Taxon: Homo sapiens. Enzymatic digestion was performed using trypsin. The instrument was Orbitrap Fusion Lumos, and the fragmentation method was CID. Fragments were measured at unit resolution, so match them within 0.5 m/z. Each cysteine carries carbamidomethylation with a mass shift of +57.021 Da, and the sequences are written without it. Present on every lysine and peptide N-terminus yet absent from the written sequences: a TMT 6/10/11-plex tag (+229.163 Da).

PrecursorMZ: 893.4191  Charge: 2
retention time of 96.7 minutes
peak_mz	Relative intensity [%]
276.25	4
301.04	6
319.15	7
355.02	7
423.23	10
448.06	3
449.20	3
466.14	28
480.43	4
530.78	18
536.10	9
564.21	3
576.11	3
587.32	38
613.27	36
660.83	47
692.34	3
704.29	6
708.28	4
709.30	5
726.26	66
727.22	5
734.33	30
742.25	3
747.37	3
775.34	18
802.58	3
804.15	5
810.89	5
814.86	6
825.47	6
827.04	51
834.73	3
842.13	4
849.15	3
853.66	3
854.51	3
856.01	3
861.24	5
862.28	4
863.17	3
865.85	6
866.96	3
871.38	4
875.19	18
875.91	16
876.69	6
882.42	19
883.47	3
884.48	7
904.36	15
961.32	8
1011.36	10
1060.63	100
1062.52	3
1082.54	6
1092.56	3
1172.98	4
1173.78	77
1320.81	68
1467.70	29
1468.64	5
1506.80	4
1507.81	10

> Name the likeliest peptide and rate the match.
GECQAEGVLFFQGD, 99%

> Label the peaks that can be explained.
y3-H2O+ (301.04) | y3+ (319.15) | y4-NH3+ (449.20) | y4+ (466.14) | b3+ (576.11) | y5+ (613.27) | b4+ (704.29) | y6-H2O+ (708.28) | y6-NH3+ (709.30) | y6+ (726.26) | y6+ iso1 (727.22) | a5+ (747.37) | b5+ (775.34) | y7+ (825.47) | y8+ (882.42) | y8+ iso1 (883.47) | p-H2O++ (884.48) | b6+ (904.36) | b7+ (961.32) | y9+ (1011.36) | b8+ (1060.63) | y10+ (1082.54) | b10+ (1320.81) | b11+ (1467.70) | b11+ iso1 (1468.64)